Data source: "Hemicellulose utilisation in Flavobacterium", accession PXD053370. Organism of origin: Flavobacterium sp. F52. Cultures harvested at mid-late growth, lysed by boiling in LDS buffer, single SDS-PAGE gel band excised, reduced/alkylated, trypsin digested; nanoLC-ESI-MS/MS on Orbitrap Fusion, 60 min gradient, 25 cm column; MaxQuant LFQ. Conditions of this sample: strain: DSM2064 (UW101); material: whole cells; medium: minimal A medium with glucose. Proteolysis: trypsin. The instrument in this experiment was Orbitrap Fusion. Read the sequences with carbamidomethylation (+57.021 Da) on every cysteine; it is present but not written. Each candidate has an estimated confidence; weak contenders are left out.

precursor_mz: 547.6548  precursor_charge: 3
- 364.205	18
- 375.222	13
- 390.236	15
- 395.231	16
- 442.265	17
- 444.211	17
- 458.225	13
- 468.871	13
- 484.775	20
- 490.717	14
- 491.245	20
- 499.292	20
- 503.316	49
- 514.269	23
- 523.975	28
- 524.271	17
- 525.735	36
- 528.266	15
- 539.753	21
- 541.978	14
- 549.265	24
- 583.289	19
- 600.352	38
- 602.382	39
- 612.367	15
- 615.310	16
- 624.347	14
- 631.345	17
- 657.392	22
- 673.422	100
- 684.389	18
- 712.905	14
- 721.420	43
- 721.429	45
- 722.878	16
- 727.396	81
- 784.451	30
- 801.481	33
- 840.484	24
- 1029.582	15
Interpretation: AKELGIDLQAVLDKK
How sure: confident
Runners-up: none
PTMs: none
Theoretical neutral mass: 1639.9509 Da
Precursor error: -5.1 ppm
Share of listed intensity explained: 60%
Cleavages seen: 11 of 14
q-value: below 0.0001
Order not fixed by the main ion series: E3-L4, D13-K15
Fragment matches:
390.24	y3
503.32	y4
602.38	y5
673.42	y6
801.48	y7
1029.58	y9
600.35	y11^2
721.42	y13^2
523.98	y14^3
442.27	b4
499.29	b5
612.37	b6
727.40	b7
364.21	b7^2
840.48	b8
484.78	b9^2
784.45	y7-NH3
712.91	y13-NH3^2
541.98	parent-NH3^3